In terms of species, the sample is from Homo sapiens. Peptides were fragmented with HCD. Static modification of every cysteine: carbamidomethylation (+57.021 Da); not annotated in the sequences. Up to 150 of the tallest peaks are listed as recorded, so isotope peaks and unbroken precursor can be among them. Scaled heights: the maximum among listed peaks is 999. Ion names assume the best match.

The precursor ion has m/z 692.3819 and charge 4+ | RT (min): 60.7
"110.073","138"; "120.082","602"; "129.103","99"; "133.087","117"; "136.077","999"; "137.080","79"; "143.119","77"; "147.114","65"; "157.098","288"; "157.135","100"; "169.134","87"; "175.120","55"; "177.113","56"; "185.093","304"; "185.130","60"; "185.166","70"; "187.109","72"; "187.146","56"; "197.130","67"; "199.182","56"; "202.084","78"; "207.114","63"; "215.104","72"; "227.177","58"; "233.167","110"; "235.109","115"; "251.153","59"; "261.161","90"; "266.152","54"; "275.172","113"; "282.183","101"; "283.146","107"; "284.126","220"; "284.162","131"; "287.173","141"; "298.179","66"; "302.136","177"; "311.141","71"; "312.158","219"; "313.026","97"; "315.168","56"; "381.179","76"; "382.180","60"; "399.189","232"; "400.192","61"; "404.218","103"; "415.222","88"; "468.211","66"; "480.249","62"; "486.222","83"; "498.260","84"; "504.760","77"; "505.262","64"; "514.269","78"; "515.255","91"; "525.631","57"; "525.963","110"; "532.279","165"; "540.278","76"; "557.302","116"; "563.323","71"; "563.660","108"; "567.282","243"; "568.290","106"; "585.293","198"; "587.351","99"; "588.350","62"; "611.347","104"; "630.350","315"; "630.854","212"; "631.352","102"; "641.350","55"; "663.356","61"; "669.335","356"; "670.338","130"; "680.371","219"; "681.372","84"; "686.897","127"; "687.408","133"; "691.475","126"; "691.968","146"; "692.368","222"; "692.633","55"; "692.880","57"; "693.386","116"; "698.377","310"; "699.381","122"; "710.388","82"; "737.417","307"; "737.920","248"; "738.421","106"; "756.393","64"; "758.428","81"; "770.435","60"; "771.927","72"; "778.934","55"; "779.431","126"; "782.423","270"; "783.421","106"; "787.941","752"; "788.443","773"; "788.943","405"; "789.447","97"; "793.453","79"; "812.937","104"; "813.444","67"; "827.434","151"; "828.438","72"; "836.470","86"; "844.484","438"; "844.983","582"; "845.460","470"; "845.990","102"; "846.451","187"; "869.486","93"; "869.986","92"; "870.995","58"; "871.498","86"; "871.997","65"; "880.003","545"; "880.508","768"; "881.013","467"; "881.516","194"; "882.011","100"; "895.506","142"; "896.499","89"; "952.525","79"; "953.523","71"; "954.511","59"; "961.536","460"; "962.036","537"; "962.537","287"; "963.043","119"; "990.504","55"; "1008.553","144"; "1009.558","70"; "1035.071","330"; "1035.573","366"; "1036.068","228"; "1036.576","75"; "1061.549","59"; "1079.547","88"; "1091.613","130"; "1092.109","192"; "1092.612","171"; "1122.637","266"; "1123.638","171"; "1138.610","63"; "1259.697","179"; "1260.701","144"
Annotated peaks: 110.073 [immonium H], 120.082 [immonium F], 129.103 [y1-H2O+], 136.077 [immonium Y], 137.080 [immonium Y isotope], 147.114 [y1+], 157.098 [a2+], 157.135 [internal-AI-CO], 169.134 [internal-PV-CO], 185.093 [b2+], 185.130 [internal-AI], 187.109 [internal-SV], 197.130 [internal-PV], 199.182 [internal-LL-CO], 207.114 [internal-YA-CO], 215.104 [internal-VD], 227.177 [internal-LL], 233.167 [internal-LF-CO], 235.109 [internal-YA], 251.153 [internal-LH], 261.161 [internal-LF], 266.152 [b3-H2O+], 275.172 [y3+], 283.146 [internal-FY-CO], 284.126 [internal-VDS-H2O], 284.162 [b3+], 302.136 [internal-VDS], 311.141 [internal-FY], 312.158 [internal-PVD], 381.179 [b4-H2O+], 382.180 [internal-FYA], 399.189 [b4+], 400.192 [b4+ isotope], 404.218 [y4+], 415.222 [internal-DSVL], 468.211 [b5-H2O+], 486.222 [b5+], 498.260 [internal-PVDSV], 514.269 [y5-H2O+], 515.255 [y5-NH3+], 525.631 [y14+++], 532.279 [y5+], 563.323 [y15+++], 563.660 [y15+++ isotope], 567.282 [b6-H2O+], 568.290 [b6-H2O+ isotope], 585.293 [b6+], 611.347 [internal-PVDSVL], 630.350 [y11++], 630.854 [y11++ isotope], 631.352 [y11++ 2nd isotope], 669.335 [y6+], 670.338 [y6+ isotope], 680.371 [b7-H2O+], 681.372 [b7-H2O+ isotope], 686.897 [y12++], 698.377 [b7+], 699.381 [b7+ isotope], 737.417 [y13++], 737.920 [y13++ isotope], 738.421 [y13++ 2nd isotope], 778.934 [y14-H2O++], 779.431 [y14-NH3++], 782.423 [y7+], 783.421 [y7+ isotope], 787.941 [y14++], 788.443 [y14++ isotope], 788.943 [y14++ 2nd isotope], 789.447 [y14++ 3rd isotope], 827.434 [b8-H2O+], 828.438 [b8-H2O+ isotope], 844.484 [y15++], 844.983 [y15++ isotope], 871.498 [y16-NH3++], 871.997 [y16-NH3++ isotope], 880.003 [y16++], 880.508 [y16++ isotope], 881.013 [y16++ 2nd isotope], 881.516 [y16++ 3rd isotope], 895.506 [y8+], 952.525 [y17-H2O++], 961.536 [y17++], 962.036 [y17++ isotope], 962.537 [y17++ 2nd isotope], 963.043 [y17++ 3rd isotope], 990.504 [b9-H2O+], 1035.071 [y18++], 1035.573 [y18++ isotope], 1036.068 [y18++ 2nd isotope], 1036.576 [y18++ 3rd isotope], 1079.547 [b10+], 1091.613 [y19++], 1092.109 [y19++ isotope], 1092.612 [y19++ 2nd isotope], 1122.637 [y10+], 1123.638 [y10+ isotope], 1259.697 [y11+], 1260.701 [y11+ isotope]
Interpretation: SPVDSVLFYAITTLHNLLLHQEGAK - firm, 99%
Molecular formula: C127H200N32O37
Calculated mass: 2765.4752 Da
Precursor mass error: +8.4 ppm
Matched intensity: 80%
Order not shown by the fragments: S1-P2, N16-L17, G23-A24